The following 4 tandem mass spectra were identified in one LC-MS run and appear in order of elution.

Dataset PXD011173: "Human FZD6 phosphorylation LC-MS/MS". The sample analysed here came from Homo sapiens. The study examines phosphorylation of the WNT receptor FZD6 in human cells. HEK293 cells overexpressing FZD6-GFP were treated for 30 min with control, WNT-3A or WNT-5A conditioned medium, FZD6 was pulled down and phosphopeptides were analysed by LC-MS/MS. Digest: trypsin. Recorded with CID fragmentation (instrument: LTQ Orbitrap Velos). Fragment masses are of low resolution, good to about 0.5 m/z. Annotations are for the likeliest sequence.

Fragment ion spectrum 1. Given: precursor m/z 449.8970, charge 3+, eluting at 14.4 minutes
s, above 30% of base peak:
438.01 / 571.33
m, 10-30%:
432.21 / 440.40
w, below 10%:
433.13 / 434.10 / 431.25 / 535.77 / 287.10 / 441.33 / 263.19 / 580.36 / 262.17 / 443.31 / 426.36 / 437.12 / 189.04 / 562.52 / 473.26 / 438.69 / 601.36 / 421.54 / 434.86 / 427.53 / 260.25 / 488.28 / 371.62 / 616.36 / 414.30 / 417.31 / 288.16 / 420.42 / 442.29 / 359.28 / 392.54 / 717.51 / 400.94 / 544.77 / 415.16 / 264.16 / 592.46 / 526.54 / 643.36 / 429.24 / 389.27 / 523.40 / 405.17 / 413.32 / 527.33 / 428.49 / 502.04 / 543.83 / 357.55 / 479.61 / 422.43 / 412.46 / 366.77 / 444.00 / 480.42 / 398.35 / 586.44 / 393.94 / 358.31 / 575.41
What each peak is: 189.04 (b2); 488.28 (y4); 571.33 (y11-H2O 2+); 580.36 (y11 2+); 601.36 (b12 2+); 616.36 (y5)
Peptide: STAADGQTQVEIK
ID confidence: 0.99
Protein match: Stress-70 protein, mitochondrial (HSPA9, P38646)

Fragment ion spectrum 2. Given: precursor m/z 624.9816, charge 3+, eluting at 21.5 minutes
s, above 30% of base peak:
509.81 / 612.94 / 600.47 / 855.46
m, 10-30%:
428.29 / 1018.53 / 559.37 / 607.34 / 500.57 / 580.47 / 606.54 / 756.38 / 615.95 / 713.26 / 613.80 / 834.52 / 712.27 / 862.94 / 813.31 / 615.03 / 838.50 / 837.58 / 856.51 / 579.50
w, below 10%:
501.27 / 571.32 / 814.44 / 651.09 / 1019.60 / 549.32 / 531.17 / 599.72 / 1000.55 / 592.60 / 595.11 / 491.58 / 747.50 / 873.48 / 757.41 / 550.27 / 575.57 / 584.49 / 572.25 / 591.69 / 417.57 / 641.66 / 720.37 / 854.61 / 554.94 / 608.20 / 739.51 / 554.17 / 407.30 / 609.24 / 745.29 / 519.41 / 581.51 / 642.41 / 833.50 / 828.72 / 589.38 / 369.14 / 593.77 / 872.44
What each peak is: 509.81 (y10 2+); 559.37 (y11 2+); 607.34 (b12 2+); 642.41 (y6-H2O); 720.37 (b14 2+); 747.50 (y7); 756.38 (b7); 757.41 (b7 isotope); 834.52 (y8); 837.58 (y16 2+ or b8-H2O); 838.50 (b8-NH3); 855.46 (b8); 856.51 (b8 isotope); 1018.53 (y10); 1019.60 (y10 isotope)
Peptide: AQSNNLQVPSSSEPSSLK
ID confidence: 0.90
Protein match: Frizzled-6 (FZD6, O60353)

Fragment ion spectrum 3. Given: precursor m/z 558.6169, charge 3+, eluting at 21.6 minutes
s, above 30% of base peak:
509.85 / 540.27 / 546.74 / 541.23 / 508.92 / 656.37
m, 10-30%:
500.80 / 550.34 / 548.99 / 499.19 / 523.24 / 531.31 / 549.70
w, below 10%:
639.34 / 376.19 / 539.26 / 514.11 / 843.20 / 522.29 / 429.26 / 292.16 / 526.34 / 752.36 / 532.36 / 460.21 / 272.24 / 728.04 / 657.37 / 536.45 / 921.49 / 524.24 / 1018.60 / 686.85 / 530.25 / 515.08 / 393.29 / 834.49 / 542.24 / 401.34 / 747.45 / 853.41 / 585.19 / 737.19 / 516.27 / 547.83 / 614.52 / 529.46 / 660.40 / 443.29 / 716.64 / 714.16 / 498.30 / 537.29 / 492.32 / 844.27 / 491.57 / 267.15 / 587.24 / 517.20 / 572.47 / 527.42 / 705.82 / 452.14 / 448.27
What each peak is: 429.26 (b4); 499.19 (b10-H2O 2+ or b10-NH3 2+); 500.80 (y10-H2O 2+); 509.85 (y10 2+); 531.31 (y5); 539.26 (b5-H2O); 540.27 (b5-NH3); 550.34 (y11-H2O 2+); 639.34 (b6-NH3); 656.37 (b6); 657.37 (b6 isotope); 660.40 (y6); 747.45 (y7); 834.49 (y8); 921.49 (y9); 1018.60 (y10)
Peptide: SNNLQVPSSSEPSSLK
ID confidence: 0.99
Protein match: Frizzled-6 (FZD6, O60353)

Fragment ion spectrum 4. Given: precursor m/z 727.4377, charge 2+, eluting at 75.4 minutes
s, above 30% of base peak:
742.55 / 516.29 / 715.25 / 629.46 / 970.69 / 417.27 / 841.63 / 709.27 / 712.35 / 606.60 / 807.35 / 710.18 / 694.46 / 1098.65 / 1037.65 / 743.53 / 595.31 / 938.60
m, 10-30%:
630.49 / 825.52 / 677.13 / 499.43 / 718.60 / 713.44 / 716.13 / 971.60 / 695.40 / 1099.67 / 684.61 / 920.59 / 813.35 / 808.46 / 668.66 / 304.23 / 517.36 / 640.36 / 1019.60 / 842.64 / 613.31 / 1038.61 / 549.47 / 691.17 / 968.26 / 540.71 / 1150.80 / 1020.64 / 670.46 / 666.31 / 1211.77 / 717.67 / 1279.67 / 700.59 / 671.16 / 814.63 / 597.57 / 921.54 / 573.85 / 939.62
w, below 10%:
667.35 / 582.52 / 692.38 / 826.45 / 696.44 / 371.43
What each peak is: 304.23 (y2); 417.27 (y3); 516.29 (y4); 517.36 (y4 isotope); 595.31 (b5-H2O); 606.60 (y10 2+); 613.31 (b5); 629.46 (y5); 630.49 (y5 isotope); 694.46 (b6-H2O); 712.35 (b6); 713.44 (b6 isotope); 718.60 (prec-H2O 2+); 742.55 (y6); 743.53 (y6 isotope); 825.52 (b7); 826.45 (b7 isotope); 841.63 (y7); 842.64 (y7 isotope); 920.59 (b8-H2O); 938.60 (b8); 939.62 (b8 isotope); 970.69 (y8); 971.60 (y8 isotope); 1019.60 (b9-H2O); 1037.65 (b9); 1038.61 (b9 isotope); 1098.65 (y9); 1099.67 (y9 isotope); 1150.80 (b10); 1211.77 (y10); 1279.67 (b11)
Peptide: ELLQEVIIVLER
ID confidence: 0.99
Protein match: E3 ubiquitin-protein ligase TRIM21 (TRIM21, P19474)